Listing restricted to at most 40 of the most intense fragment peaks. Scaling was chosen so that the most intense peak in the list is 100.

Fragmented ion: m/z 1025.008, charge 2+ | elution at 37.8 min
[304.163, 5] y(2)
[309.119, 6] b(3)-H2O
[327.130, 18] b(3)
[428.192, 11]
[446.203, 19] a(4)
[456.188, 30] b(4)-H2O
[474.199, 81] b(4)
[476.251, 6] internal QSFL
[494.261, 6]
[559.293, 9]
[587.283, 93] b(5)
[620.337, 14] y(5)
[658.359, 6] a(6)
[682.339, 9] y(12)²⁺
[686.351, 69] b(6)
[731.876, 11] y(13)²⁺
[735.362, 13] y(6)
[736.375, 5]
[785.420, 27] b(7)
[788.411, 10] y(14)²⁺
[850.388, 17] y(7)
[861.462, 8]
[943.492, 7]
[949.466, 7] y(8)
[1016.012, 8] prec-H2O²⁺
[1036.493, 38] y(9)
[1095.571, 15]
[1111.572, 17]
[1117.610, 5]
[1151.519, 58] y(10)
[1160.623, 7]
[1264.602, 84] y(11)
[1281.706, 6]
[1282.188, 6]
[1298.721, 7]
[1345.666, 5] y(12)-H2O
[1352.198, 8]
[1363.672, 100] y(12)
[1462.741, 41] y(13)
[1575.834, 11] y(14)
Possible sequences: {"[Gln->pyro-Glu]-QQSFLVVLDSVDDTSKER": "secure"}
Bond coverage: 12 of 17 | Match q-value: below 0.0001

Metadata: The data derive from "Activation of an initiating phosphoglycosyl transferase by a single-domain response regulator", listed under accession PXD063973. The biological source of the sample is Myxococcus xanthus DK 1622. Recorded for this sample: strain: DK1622 background; material: cells. Enzymatic digestion was performed using trypsin. Data were collected with HCD fragmentation on Orbitrap Exploris 480.